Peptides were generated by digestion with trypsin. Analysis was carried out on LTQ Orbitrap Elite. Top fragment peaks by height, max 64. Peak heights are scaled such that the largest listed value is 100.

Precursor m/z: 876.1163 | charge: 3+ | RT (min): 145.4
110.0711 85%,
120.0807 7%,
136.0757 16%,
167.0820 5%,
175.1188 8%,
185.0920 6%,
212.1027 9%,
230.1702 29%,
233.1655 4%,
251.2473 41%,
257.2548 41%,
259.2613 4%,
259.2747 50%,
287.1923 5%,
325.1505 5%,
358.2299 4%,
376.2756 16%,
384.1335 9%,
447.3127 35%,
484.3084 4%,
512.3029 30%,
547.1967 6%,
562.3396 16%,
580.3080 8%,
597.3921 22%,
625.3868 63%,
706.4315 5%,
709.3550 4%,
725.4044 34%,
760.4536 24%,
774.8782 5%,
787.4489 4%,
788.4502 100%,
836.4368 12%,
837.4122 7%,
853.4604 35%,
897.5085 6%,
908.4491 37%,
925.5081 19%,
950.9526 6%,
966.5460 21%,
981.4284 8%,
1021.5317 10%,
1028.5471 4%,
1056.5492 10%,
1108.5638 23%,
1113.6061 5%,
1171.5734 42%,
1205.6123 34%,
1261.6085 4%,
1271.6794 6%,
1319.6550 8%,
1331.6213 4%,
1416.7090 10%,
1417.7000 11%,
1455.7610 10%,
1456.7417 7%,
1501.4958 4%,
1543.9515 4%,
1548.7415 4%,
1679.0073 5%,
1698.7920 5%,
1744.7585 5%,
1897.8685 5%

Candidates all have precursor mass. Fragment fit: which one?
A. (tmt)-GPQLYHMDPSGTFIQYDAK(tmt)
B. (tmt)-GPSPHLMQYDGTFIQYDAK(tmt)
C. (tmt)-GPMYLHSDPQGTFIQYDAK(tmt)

Candidate A: (tmt)-GPQLYHMDPSGTFIQYDAK(tmt). Matching b and y ions: 16 for A, 9 for B and 10 for C.

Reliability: very high, 99%
Ion assignments: 110.07 is immonium H | 120.08 is immonium F | 136.08 is immonium Y | 167.08 is internal-PS-H2O | 185.09 is internal-PS | 230.17 is intact tag | 287.19 is b1 | 376.28 is y1 | 384.13 is internal-HMD | 447.31 is y2 | 484.31 is a3 | 512.30 is b3 | 547.20 is internal-YHMD | 562.34 is y3 | 597.39 is a4 | 625.39 is b4 | 725.40 is y4 | 760.45 is a5 | 788.45 is b5 | 836.44 is y5-NH3 | 853.46 is y5 | 897.51 is a6 | 925.51 is b6 | 966.55 is y6 | 1056.55 is b7 | 1113.61 is y7 | 1171.57 is b8 | 1271.68 is y9 | 1455.76 is y11